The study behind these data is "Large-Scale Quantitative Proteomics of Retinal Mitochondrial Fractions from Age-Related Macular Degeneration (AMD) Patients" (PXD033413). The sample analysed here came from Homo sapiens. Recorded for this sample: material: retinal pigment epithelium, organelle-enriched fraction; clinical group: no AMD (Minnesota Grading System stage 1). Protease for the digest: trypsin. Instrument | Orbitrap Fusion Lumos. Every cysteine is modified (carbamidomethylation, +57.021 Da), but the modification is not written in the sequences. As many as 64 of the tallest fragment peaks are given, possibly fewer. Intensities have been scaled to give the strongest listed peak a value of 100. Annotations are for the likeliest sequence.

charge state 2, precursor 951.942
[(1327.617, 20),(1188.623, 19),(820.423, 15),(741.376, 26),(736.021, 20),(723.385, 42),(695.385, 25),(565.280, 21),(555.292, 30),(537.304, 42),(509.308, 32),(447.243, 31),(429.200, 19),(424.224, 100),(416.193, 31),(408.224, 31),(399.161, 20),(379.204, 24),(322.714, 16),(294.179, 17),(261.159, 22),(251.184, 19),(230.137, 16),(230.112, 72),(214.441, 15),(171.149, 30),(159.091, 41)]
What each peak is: 159.09 is imm W, 171.15 is a2+, 294.18 is y2+, 408.22 is y3+, 429.20 is b4+, 555.29 is y4+, 741.38 is y5+, 1327.62 is y10+
Match: VVDDFNNNMLWFNFK (prob. 0.90)
Cleavages seen: 6 of 14 | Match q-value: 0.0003 | Protein match: Adenylate cyclase type 9 (ADCY9, O60503) | Protein positions: 1148-1162 | Residues whose order the peaks leave open: V1-D4, N6-L10, F14-K15